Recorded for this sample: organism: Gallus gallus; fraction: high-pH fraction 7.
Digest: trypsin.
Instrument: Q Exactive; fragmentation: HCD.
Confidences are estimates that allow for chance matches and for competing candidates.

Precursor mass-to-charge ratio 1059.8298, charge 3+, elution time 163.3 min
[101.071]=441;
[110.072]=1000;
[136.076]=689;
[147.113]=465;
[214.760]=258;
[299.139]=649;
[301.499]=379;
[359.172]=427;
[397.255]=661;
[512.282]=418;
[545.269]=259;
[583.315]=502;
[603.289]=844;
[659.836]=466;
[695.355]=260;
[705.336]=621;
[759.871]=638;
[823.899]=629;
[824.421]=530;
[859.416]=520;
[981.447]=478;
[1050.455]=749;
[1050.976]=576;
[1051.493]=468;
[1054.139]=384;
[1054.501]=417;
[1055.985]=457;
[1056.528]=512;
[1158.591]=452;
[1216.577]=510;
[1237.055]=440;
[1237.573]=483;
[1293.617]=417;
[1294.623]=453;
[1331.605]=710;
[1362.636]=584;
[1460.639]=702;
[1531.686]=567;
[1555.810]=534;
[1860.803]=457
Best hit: YYQHLYSIHLAEQAEDC[Carbamidomethyl]TMQLADHIK (0.99)
Modified residues: carbamidomethylation on C17; Chemical formula: C140H209N37O44S2; Mass error: -0.6 ppm; From protein: Dynactin subunit 1 (DCTN1, P35458)
Annotation: 147.113 -> y1+ | 397.255 -> y3+ | 512.282 -> y4+ | 583.315 -> y5+ | 1216.577 -> y10+ | 1331.605 -> y11+ | 1460.639 -> y12+ | 1531.686 -> y13+ | 1293.617 -> y22++ | 705.336 -> b5+ | 603.289 -> b9++ | 659.836 -> b10++ | 695.355 -> b11++ | 759.871 -> b12++ | 823.899 -> b13++ | 859.416 -> b14++ | 981.447 -> b16++ | 1051.493 -> b8-NH3+ | 299.139 -> a2+ | 1054.139 -> p-NH3+++ | 101.071 -> Imm-Q | 110.072 -> Imm-H | 136.076 -> Imm-Y